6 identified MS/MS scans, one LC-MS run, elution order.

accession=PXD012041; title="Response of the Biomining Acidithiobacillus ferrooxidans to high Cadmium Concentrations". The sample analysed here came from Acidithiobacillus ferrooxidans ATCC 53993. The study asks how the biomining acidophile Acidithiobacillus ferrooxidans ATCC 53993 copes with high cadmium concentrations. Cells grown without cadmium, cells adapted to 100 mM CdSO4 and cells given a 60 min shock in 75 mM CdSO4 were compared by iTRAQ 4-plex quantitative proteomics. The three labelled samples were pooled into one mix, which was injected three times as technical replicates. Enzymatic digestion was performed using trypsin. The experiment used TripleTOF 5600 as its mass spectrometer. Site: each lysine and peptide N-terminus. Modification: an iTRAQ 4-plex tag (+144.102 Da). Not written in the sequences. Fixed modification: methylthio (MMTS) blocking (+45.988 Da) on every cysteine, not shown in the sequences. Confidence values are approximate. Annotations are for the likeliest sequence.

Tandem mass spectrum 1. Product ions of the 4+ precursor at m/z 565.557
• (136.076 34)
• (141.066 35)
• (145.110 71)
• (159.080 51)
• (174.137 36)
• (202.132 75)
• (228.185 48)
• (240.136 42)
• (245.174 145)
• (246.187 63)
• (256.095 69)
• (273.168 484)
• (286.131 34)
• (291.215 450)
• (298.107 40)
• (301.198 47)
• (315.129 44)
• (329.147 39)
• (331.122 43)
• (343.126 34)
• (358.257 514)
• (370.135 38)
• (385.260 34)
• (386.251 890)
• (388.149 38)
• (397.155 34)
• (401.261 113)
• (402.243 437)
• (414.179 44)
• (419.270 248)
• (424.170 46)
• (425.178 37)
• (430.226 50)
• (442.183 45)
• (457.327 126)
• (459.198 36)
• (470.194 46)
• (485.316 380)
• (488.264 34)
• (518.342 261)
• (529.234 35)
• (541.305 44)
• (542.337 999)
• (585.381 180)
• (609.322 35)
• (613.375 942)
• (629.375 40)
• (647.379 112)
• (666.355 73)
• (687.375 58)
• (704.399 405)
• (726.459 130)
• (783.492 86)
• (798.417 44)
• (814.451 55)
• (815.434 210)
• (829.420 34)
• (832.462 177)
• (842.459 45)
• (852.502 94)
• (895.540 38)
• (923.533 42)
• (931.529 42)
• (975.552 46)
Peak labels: 542.337 [b5] | 613.375 [b6] | 386.251 [b3] | 358.257 [a3] | 273.168 [b2] | 291.215 [y1] | 402.243 [y2-NH3] | 704.399 [y5] | 485.316 [b4] | 518.342 [y3] | 419.270 [y2] | 815.434 [y6-NH3] | 585.381 [a6] | 832.462 [y6] | 245.174 [a2] | 726.459 [b7] | 457.327 [a4] | 401.261 [y2-H2O] | 647.379 [y4] | 852.502 [b9-H2O] | 783.492 [b8] | 202.132 [b1] | 145.110 [intact tag] | 687.375 [y5-NH3] | 814.451 [y6-H2O] | 315.129 [internal QGE] | 331.122 [internal TDN] | 923.533 [b10-H2O] | 931.529 [y7] | 629.375 [y4-H2O] | 329.147 [internal DNV] | 174.137 [a1]
Suggested sequence: GALVGALGSAGTDNVQGEVQK
Reliability: almost certain, 99%
Backbone bonds with an ion: 15 of 20
From protein: Fructose-1,6-bisphosphatase class 1 (fbp, B5ELA6)
Location: 46-66

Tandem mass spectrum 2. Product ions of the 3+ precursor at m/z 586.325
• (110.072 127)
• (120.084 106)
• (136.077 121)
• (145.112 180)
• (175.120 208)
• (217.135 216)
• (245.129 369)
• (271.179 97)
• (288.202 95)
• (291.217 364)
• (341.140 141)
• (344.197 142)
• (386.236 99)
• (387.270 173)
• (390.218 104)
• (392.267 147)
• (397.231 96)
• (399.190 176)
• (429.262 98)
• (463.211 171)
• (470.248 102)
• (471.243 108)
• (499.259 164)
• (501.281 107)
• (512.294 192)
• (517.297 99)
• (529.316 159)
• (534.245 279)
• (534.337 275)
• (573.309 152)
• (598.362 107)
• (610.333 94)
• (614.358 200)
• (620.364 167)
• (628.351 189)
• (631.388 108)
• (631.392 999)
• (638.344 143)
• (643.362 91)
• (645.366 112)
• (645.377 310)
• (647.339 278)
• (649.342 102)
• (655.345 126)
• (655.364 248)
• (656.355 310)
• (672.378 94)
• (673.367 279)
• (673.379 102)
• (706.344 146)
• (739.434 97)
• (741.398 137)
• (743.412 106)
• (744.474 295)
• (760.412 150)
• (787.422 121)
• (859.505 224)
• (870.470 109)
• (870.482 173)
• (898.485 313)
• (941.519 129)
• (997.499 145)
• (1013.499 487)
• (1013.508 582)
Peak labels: 631.392 [y5] | 1013.508 [b8] | 898.485 [b7] | 645.377 [a5] | 656.355 [b5-NH3] | 744.474 [y6] | 534.337 [y4] | 655.364 [b5-H2O] | 859.505 [y7] | 175.120 [y1] | 614.358 [y5-NH3] | 512.294 [b3-NH3] | 870.482 [a7] | 387.270 [y3] | 529.316 [b3] | 344.197 [internal PFV] | 741.398 [y13-H2O++] | 673.379 [b5] | 271.179 [y2-NH3] | 288.202 [y2]
Suggested sequence: LRDGSPQDLPFVIR
Reliability: almost certain, 99%
Backbone bonds with an ion: 9 of 13
From protein: 5-histidylcysteine sulfoxide synthase (DN052_07005, A0A2W1KK72)
Location: 670-683

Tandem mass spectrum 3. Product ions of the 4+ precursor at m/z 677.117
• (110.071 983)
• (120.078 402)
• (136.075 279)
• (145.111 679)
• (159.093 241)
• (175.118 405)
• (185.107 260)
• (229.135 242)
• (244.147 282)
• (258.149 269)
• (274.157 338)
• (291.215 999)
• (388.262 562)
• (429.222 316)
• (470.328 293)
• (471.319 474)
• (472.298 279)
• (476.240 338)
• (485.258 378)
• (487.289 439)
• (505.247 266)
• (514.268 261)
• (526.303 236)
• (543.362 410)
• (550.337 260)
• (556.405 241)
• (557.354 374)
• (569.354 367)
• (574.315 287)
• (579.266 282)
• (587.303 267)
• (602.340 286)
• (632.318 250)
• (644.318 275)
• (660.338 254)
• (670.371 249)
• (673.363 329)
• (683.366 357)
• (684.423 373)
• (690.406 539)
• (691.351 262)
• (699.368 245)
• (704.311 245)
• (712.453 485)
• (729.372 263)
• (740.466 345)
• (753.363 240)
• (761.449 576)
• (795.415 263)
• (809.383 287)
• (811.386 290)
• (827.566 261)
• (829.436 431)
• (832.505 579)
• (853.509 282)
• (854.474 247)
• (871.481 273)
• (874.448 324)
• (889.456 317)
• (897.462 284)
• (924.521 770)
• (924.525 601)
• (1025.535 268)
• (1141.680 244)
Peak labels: 110.071 [immonium H] | 145.111 [intact tag] | 924.525 [b7] | 832.505 [y8] | 712.453 [b5] | 471.319 [b3] | 543.362 [y5] | 175.118 [y1] | 120.078 [immonium F] | 683.366 [y13-NH3++]
Suggested sequence: RLGIQPDICHLNEGHAAFAILAR
Reliability: highly likely, 90%
Backbone bonds with an ion: 6 of 22
From protein: Alpha-glucan family phosphorylase (DN052_00435, A0A2W1KGM1)
Location: 262-284

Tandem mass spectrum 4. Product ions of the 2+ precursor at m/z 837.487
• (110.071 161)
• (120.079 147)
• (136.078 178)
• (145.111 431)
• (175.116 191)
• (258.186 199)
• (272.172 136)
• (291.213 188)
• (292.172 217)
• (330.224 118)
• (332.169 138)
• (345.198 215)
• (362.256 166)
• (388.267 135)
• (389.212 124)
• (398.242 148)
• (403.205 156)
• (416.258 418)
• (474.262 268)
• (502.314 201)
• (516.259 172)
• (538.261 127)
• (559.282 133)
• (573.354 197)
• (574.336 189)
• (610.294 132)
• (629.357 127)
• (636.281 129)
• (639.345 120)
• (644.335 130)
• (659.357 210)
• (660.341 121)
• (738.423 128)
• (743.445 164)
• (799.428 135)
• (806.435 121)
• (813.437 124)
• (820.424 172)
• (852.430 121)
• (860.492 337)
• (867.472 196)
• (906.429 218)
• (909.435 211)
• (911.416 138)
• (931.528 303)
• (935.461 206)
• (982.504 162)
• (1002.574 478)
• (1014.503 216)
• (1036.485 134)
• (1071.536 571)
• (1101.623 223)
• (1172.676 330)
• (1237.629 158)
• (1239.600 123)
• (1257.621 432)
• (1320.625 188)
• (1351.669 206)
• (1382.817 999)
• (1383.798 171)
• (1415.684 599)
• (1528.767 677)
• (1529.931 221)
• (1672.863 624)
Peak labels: 1382.817 [y14] | 1002.574 [y10] | 860.492 [y8] | 1172.676 [y12] | 931.528 [y9] | 1101.623 [y11] | 502.314 [b3] | 573.354 [b4] | 175.116 [y1] | 136.078 [immonium Y] | 743.445 [b6] | 120.079 [immonium F]
Suggested sequence: FPIAVAAPYAAALVR
Reliability: almost certain, 99%
Backbone bonds with an ion: 7 of 14
From protein: DNA polymerase beta (DN052_11750, A0A2W1KF16)
Location: 159-173

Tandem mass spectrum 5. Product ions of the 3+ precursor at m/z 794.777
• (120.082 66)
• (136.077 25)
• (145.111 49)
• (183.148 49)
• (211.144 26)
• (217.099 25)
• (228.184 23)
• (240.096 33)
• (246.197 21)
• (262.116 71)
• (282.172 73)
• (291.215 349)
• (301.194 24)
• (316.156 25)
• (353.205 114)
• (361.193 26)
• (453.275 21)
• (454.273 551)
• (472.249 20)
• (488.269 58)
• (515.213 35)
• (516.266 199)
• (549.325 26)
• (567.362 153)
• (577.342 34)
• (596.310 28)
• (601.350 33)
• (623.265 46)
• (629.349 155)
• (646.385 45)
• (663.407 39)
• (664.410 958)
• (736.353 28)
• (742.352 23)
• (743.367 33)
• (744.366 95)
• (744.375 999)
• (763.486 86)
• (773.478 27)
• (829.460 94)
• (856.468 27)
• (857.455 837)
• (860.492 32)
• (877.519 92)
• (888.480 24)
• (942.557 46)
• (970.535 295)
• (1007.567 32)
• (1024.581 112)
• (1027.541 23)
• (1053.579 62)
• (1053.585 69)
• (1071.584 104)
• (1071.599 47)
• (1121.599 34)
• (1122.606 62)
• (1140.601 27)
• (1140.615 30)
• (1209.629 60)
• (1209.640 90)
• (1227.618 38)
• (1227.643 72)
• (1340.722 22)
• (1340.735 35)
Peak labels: 744.375 [b5] | 664.410 [y4] | 857.455 [b6] | 454.273 [y2] | 291.215 [y1] | 970.535 [b7] | 516.266 [b3] | 629.349 [b4] | 567.362 [y3] | 353.205 [b2] | 1024.581 [y7] | 829.460 [a6] | 877.519 [y6] | 763.486 [y5] | 282.172 [b1] | 1227.643 [b10-H2O] | 262.116 [internal FN] | 1053.585 [b8-H2O] | 120.082 [immonium F] | 488.269 [a3] | 183.148 [internal PL-CO] | 1071.599 [b8] | 1340.735 [b11-H2O] | 601.350 [a4] | 860.492 [y6-NH3] | 1007.567 [y7-NH3] | 1140.615 [b9-H2O] | 211.144 [internal PL] | 136.077 [immonium Y]
Suggested sequence: HAYLDLLTSSLFNVPLYK
Reliability: almost certain, 99%
Backbone bonds with an ion: 15 of 17
From protein: NAD(P)-dependent oxidoreductase (DN052_07925, A0A2W1KPB3)
Location: 199-216

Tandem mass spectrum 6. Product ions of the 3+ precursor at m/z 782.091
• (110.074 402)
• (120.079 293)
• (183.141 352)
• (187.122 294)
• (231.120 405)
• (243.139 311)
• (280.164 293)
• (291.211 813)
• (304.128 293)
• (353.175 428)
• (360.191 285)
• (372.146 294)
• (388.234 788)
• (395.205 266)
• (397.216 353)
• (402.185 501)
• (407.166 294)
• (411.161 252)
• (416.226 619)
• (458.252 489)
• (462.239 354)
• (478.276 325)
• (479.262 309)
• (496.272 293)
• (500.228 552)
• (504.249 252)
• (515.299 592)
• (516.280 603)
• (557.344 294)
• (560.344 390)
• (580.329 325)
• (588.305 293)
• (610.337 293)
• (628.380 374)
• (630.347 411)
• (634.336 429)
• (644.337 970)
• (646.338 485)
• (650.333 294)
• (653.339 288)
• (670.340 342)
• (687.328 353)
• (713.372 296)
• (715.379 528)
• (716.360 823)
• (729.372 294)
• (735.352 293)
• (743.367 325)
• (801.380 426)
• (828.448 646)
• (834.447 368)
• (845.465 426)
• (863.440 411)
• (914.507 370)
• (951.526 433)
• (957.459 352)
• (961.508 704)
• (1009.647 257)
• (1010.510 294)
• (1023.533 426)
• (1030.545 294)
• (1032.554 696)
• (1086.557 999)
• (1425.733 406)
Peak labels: 1086.557 [b9] | 644.337 [b5] | 388.234 [a3] | 961.508 [y9] | 1032.554 [y10] | 828.448 [b7] | 416.226 [b3] | 515.299 [b4] | 715.379 [b6] | 458.252 [y4-H2O]
Suggested sequence: AEAVEAIEEILAVSEAVMVAR
Reliability: highly likely, 90%
Backbone bonds with an ion: 8 of 20
From protein: Pyruvate kinase (pyk, A0A2W1K120)
Location: 222-242